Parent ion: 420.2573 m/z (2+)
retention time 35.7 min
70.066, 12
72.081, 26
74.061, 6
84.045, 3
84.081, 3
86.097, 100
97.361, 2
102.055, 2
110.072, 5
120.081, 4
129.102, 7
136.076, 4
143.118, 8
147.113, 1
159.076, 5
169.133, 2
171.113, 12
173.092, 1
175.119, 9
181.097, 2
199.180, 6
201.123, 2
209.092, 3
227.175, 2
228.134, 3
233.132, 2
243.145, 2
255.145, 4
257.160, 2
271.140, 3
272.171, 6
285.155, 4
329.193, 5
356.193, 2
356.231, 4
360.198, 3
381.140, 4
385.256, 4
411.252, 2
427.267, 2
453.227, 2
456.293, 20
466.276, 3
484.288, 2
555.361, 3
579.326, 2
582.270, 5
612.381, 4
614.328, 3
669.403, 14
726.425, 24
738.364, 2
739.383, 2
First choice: LGGGVALPR, 0.99
PTMs: none
Formula: C37H66N12O10
Calculated mass: 838.5025 Da
Bonds covered: 8 of 8
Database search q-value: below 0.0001
From protein: Orn/DAP/Arg decarboxylase 2 (Pden_1290, A1B1K1)
Residues: 357-365
Taxon: Paracoccus denitrificans
Residues the ladder does not order: none
Explained peaks:
ion	m/z
imm. L/I	86.097
imm. V	72.081
y8	726.425
y4	456.293
y7	669.403
imm. P	70.066
b2	171.113
y1	175.119
a2	143.118
y2	272.171
y3	385.256
y6	612.381
y2-NH3	255.145
b4	285.155
int(GGGV)	271.140
b3	228.134
y5	555.361
a4	257.160
precursor-H2O++	411.252

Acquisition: The sample was sourced from Paracoccus denitrificans SD1. The sample: material: cells. Digest: trypsin. These are HCD spectra acquired on Orbitrap Exploris 480.